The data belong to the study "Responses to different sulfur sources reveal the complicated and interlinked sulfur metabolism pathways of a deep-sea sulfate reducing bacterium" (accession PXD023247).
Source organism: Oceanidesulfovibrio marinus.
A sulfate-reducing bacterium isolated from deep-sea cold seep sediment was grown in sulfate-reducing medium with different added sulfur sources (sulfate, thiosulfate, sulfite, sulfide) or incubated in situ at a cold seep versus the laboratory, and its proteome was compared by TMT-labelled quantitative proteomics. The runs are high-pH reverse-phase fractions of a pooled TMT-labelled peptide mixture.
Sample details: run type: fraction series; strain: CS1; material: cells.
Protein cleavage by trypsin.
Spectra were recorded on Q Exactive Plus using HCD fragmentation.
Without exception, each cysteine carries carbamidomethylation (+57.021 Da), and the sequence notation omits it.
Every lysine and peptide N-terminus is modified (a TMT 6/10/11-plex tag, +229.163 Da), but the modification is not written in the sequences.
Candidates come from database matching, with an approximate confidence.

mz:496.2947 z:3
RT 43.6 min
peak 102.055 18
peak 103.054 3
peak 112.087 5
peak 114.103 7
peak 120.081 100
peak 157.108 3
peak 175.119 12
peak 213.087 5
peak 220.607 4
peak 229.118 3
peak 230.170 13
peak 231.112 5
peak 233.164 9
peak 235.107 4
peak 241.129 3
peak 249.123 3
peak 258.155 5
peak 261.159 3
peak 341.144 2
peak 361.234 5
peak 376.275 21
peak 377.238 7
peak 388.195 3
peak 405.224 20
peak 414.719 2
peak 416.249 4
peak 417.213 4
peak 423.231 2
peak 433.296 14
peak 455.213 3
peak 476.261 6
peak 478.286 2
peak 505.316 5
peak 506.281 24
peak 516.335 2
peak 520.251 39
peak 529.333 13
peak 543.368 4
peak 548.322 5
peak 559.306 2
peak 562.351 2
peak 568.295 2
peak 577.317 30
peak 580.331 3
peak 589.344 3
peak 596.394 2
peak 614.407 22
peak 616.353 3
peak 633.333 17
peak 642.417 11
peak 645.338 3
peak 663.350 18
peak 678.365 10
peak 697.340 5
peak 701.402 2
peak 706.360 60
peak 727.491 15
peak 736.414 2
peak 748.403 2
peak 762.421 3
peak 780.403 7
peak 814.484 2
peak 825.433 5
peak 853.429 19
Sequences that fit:
#1 WLLPDQEK	90%
Molecular formula: C64[13C]8H113N13[15N]2O18
Calculated mass: 1485.8597 Da
Share of listed intensity explained: 15%
Backbone bonds with an ion: 6 of 7
Precursor neutral mass: 1485.862 Da
Stretches of unproven order: D5-Q6
Interpreted peaks:
- 376.28: y1
- 102.06: Imm-E
- 529.33: b2
- 230.17: whole tag
- 642.42: b3
- 505.32: y2
- 416.25: b1
- 616.35: y3-NH3
- 423.23: y5 2+
- 414.72: y5-NH3 2+
- 748.40: y4